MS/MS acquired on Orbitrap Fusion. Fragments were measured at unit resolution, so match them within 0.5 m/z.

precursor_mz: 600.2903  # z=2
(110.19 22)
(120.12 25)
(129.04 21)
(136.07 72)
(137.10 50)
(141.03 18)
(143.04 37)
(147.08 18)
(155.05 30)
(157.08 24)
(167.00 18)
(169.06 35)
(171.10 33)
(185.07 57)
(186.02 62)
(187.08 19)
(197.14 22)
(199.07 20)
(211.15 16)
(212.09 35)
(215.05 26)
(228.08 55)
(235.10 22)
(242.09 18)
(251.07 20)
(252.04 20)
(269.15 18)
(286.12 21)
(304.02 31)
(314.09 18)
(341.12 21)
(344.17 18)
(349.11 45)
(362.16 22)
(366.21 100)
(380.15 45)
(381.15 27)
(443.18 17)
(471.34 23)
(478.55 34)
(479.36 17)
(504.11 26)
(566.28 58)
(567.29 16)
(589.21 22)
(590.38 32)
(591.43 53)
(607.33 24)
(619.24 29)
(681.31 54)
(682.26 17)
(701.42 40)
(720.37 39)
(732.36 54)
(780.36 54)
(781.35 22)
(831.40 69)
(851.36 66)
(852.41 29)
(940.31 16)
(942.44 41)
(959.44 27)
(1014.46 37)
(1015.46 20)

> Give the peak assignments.
imm. F (120.12); imm. Y (136.07); y1-H2O (167.00); b2-NH3 (169.06); y1 (185.07); b2 (186.02); y2-H2O (314.09); y5^2 (341.12); b3 (349.11); y4 (566.28); y4 13C (567.29); precursor-H2O^2 (591.43); y5 (681.31); y5 13C (682.26); y6 (780.36); y6 13C (781.35); y7 (851.36); y7 13C (852.41); y8 (1014.46)

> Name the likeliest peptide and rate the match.
ANYAVDAYFR(+10)
Confidence: 0.99
Also possible: none

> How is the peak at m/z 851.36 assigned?
m/z 851.36, ion y7, the last 7 residues (AVDAYFR), charge 1+.